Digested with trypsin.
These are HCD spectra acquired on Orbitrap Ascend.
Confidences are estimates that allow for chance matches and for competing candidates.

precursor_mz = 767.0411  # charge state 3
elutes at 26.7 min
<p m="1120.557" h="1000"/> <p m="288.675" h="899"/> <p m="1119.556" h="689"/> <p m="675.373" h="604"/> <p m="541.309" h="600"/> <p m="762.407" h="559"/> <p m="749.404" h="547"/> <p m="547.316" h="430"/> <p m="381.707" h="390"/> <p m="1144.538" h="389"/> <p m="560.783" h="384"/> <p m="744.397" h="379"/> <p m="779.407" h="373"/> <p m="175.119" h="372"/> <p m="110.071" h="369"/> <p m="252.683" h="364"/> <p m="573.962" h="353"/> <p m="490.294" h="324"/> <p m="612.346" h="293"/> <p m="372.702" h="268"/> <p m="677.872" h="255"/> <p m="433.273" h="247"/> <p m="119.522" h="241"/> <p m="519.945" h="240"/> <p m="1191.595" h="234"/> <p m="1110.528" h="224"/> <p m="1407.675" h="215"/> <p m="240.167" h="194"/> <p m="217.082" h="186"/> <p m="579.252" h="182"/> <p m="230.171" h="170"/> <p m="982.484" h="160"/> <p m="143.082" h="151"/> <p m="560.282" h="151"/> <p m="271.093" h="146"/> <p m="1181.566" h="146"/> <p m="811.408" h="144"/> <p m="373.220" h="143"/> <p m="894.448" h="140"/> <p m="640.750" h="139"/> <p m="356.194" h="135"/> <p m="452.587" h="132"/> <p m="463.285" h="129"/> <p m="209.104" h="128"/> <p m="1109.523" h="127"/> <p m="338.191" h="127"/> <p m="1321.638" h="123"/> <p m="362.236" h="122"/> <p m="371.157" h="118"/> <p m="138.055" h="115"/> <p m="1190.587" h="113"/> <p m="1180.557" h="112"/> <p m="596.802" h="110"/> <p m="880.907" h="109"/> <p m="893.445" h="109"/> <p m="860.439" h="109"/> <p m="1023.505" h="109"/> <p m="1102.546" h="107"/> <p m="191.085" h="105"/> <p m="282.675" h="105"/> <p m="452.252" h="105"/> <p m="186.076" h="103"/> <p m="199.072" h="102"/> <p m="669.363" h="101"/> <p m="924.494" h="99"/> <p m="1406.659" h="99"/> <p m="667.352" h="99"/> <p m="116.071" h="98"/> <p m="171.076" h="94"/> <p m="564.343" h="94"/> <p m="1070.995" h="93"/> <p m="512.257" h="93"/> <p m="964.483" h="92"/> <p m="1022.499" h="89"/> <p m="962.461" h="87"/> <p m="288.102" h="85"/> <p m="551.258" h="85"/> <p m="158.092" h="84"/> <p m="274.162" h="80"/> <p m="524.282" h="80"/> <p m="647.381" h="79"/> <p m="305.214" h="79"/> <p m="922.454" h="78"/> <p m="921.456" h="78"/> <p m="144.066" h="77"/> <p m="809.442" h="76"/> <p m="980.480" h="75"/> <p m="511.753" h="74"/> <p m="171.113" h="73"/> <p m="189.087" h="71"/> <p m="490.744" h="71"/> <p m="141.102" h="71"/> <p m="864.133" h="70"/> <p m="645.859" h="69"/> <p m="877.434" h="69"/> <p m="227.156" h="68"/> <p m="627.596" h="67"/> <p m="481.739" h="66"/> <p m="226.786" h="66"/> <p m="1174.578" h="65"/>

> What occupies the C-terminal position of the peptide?
That is arginine (R).

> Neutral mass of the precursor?
That works out to 2298.101 Da: (m/z − 1.00728) × 3.

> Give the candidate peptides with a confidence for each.
(+304.21)-GAGGQSMSEAPTGDHAPAPTR (99%)

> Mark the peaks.
immonium H (110.071), y1-17 (158.092), y1 (175.119), tag ion (305.214), y3-17 (356.194), b1 (362.236), internal-PTGD (371.157), y3 (373.220), b2 (433.273), b3 (490.294), y10(2+) (511.753), y10(2+) M+1 (512.257), y5-17 (524.282), y5 (541.309), b4 (547.316), y11(2+) (560.282), internal-PTGDHA (579.252), y6 (612.346), a5 (647.381), b5 (675.373), b6-18 (744.397), y7 (749.404), b6 (762.407), b7 (893.445), y9 (921.456), y9 M+1 (922.454), b8-18 (962.461), b8 (980.480), y10 (1022.499), y10 M+1 (1023.505), b9 (1109.523), y11 (1119.556), b10 (1180.557), b10 M+1 (1181.566), y12 (1190.587), y14 (1406.659)

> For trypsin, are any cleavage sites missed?
No.

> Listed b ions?
b1, b2, b3, b4, b5, b6, b7, b8, b9 and b10.

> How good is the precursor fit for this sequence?
The calculated m/z equals 767.0401; accordingly, the error equals +1.4 ppm.